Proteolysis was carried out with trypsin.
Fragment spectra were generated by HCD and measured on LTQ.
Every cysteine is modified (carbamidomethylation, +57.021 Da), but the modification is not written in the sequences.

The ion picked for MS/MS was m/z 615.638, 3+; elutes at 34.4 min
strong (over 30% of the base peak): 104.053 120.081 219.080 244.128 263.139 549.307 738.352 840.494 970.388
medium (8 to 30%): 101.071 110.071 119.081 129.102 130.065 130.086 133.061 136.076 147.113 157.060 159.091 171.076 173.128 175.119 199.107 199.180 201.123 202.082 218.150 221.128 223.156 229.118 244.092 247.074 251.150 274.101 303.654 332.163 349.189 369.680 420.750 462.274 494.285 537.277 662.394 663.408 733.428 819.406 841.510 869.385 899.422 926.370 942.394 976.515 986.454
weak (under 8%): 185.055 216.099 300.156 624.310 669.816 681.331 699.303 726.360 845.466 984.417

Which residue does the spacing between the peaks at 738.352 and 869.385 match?
Observed 131.033, residue mass 131.040, matched to methionine (M).

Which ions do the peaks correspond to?
147.11 -> y_1+, 218.15 -> y_2+, 349.19 -> y_3+, 462.27 -> y_4+, 549.31 -> y_5+, 662.39 -> y_6+, 733.43 -> y_7+, 976.52 -> y_9+, 251.15 -> b_2+, 537.28 -> b_5+, 624.31 -> b_6+, 681.33 -> b_7+, 738.35 -> b_8+, 369.68 -> b_8++, 869.39 -> b_9+, 984.42 -> b_10+, 129.10 -> y_1-H2O+, 130.09 -> y_1-NH3+, 201.12 -> y_2-NH3+, 332.16 -> y_3-NH3+, 303.65 -> b_6-H2O++, 223.16 -> a_2+, 202.08 -> int(SGG), 101.07 -> imm. Q, 104.05 -> imm. M, 110.07 -> imm. H

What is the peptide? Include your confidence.
HIGTQSGGMDQAISIMAK
Assignment confidence: 0.99

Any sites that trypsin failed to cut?
Missed sites: 0.